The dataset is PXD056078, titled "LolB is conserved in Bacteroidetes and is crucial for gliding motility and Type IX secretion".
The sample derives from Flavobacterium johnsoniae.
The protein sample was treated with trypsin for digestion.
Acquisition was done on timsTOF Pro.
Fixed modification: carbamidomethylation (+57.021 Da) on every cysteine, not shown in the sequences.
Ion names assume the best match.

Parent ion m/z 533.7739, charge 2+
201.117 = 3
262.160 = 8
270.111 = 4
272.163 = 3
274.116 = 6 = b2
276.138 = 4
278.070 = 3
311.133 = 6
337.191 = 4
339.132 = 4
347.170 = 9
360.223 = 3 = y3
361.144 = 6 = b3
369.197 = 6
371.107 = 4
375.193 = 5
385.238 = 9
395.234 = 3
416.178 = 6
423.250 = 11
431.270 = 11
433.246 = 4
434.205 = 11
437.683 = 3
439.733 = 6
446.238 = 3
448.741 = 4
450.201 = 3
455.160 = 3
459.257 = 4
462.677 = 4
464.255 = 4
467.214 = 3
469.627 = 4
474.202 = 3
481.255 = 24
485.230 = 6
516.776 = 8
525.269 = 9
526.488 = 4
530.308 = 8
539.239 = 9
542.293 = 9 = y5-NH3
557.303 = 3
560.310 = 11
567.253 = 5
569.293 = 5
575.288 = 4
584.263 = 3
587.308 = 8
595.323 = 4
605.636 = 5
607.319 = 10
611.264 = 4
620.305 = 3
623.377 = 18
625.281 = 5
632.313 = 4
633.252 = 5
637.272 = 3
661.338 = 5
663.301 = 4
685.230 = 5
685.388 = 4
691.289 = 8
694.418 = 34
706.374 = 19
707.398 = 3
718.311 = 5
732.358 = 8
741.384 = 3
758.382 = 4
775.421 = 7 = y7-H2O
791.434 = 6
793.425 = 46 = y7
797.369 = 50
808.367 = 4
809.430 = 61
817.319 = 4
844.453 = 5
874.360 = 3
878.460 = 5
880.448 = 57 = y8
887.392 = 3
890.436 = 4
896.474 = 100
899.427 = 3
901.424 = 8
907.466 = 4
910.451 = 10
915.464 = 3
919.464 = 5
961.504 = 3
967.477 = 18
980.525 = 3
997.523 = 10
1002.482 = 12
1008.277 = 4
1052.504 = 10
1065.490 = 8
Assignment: WSSFQAVNK, 0.90
Mods: none; Chemical formula: C49H71N13O14; Intensity explained: 15%; Bond coverage: 4 of 8; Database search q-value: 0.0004; Taxon: Flavobacterium johnsoniae; Measured neutral mass: 1065.533 Da; Order taken from the database: F4-A6, V7-K9